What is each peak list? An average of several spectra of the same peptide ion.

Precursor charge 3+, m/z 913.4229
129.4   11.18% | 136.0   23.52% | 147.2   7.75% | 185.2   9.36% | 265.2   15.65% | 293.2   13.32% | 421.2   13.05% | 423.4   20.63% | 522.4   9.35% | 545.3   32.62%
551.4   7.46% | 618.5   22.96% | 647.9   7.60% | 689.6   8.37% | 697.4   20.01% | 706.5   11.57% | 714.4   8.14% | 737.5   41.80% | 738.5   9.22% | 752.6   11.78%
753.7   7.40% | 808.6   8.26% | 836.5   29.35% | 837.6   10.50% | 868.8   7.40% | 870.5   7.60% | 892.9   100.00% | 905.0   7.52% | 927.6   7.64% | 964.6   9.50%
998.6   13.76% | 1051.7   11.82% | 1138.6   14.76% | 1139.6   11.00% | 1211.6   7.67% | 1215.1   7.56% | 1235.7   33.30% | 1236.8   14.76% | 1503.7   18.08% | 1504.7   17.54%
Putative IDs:
1) YEQIQQHASSESDPSSQVSQVFEK (99%)
Modified residues: none | Elemental formula: C116H176N32O45 | Calculated mass: 2737.2467 Da | Matched intensity: 55% | Bond coverage: 13 of 23 | Order taken from the database: Y1-E2, I4-H7, S9-D13, S19-Q20, F22-E23
Annotated peaks: 737.5 [y6], 1235.7 [y11], 836.5 [y7], 618.5 [y11²⁺], 423.4 [y3], 1503.7 [b13], 1504.7 [b13+i], 265.2 [a2], 1138.6 [y10], 1236.8 [y11+i], 998.6 [b8], 293.2 [b2], 421.2 [b3], 1051.7 [y9], 752.6 [b13²⁺], 1139.6 [y10+i], 837.6 [y7+i], 964.6 [y8], 522.4 [y4], 738.5 [y6+i], 147.2 [y1], 927.6 [b7]

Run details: The specimen is from Zea mays. Acquired with HCD fragmentation. Fragment m/z values are accurate only to about 0.5.